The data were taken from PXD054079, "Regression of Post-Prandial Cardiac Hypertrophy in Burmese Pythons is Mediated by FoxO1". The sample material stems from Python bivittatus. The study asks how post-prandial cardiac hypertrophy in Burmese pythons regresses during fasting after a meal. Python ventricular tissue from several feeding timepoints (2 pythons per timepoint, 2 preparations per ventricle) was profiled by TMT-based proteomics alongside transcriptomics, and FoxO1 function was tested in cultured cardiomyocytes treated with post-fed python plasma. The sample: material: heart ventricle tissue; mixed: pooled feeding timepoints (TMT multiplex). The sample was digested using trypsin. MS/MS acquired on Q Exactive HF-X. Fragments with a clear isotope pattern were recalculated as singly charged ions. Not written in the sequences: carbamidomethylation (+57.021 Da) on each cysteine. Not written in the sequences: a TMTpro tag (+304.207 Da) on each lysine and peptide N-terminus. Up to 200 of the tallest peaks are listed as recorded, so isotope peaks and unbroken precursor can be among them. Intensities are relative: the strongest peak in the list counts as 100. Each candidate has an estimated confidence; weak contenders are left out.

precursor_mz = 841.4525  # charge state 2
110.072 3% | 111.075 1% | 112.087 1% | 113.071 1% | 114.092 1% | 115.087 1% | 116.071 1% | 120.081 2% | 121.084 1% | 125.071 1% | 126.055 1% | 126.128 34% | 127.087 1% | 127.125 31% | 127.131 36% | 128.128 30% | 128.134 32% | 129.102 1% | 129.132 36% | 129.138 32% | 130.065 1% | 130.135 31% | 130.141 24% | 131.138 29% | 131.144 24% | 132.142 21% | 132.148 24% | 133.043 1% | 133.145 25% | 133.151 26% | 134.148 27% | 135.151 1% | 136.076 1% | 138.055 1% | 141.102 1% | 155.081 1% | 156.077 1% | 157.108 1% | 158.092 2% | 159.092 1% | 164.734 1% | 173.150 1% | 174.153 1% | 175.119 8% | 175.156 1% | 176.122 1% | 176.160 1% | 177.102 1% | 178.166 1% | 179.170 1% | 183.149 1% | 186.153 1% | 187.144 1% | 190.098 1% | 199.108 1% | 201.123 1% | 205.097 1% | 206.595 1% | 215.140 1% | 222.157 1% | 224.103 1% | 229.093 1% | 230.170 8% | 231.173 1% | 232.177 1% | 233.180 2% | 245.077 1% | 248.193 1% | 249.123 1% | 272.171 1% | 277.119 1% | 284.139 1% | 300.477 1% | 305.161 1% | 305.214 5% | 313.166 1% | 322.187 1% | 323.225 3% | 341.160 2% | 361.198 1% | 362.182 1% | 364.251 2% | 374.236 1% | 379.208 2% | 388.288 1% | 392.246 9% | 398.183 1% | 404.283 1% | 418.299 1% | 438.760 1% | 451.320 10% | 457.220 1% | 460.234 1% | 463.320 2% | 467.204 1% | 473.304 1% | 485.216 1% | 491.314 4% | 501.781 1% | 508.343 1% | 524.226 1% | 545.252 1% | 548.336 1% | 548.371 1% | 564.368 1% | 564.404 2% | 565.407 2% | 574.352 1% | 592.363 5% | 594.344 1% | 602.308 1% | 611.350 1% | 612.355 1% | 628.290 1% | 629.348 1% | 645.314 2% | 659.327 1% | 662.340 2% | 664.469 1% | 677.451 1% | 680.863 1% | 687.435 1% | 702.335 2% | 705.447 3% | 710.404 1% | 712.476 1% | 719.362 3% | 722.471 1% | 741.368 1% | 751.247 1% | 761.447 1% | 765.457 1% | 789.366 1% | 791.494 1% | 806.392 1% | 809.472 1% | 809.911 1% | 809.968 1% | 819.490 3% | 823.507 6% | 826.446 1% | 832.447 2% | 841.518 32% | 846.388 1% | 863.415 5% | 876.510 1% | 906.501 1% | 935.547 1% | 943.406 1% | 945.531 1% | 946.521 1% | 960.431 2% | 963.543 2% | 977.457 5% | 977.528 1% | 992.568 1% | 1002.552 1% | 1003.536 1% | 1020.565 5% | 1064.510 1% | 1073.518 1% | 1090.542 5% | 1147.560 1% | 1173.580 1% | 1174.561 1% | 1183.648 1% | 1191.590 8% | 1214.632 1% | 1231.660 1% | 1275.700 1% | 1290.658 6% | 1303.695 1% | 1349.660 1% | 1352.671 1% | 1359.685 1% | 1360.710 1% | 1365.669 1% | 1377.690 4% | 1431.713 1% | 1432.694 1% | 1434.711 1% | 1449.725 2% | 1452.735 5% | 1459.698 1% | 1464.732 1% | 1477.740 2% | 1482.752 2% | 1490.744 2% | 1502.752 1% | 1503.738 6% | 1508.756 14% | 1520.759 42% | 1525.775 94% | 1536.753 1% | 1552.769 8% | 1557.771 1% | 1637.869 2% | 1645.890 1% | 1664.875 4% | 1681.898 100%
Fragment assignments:
* 175.119 = y1
* 322.187 = y2
* 379.208 = y3
* 662.340 = y5
* 719.362 = y6
* 806.392 = y7
* 863.415 = y8
* 977.457 = y9
* 1090.542 = y10
* 1191.590 = y11
* 1290.658 = y12
* 392.246 = b1
* 491.314 = b2
* 592.363 = b3
* 705.447 = b4
* 819.490 = b5
* 876.510 = b6
* 963.543 = b7
* 1020.565 = b8
* 1303.695 = b10
* 1360.710 = b11
* 157.108 = y1-H2O
* 158.092 = y1-NH3
* 305.161 = y2-NH3
* 361.198 = y3-H2O
* 362.182 = y3-NH3
* 645.314 = y5-NH3
* 702.335 = y6-NH3
* 789.366 = y7-NH3
* 846.388 = y8-NH3
* 960.431 = y9-NH3
* 1073.518 = y10-NH3
* 1173.580 = y11-H2O
* 1174.561 = y11-NH3
* 473.304 = b2-H2O
* 574.352 = b3-H2O
* 687.435 = b4-H2O
* 945.531 = b7-H2O
* 946.521 = b7-NH3
* 1002.552 = b8-H2O
* 1003.536 = b8-NH3
* 364.251 = a1
* 463.320 = a2
* 564.368 = a3
* 677.451 = a4
* 791.494 = a5
* 935.547 = a7
* 992.568 = a8
* 1275.700 = a10
* 832.447 = precursor-H2O++
* 1681.898 = precursor
* 341.160 = internal-GPW
* 398.183 = internal-GPWG
* 112.087 = immonium R-NH3
* 120.081 = immonium F
* 159.092 = immonium W
* 305.214 = intact tag
* 126.128 = reporter ion
* 127.125 = reporter ion
* 127.131 = reporter ion
* 128.128 = reporter ion
* 128.134 = reporter ion
* 129.132 = reporter ion
* 129.138 = reporter ion
* 130.135 = reporter ion
* 130.141 = reporter ion
* 131.138 = reporter ion
* 131.144 = reporter ion
* 132.142 = reporter ion
* 132.148 = reporter ion
* 133.145 = reporter ion
* 133.151 = reporter ion
* 134.148 = reporter ion
* 135.151 = reporter ion
* 121.084 = immonium F isotope
* 176.122 = y1 isotope
Leading candidate: SVTLNGSGPWGFR
Certainty: 99%
Other possibilities: n/a
Molecular formula: C70[13C]7H117N19[15N]2O21 | Mass error: -0.2 ppm | Intensity explained: 70% | Cleavages seen: 11 of 12 | Protein: LIM domain-binding protein 3-like isoform X1 (LOC103060090, A0A9F5MYT2) | Precursor neutral mass: 1680.890 Da | Peptide ends: one end was not made by the enzyme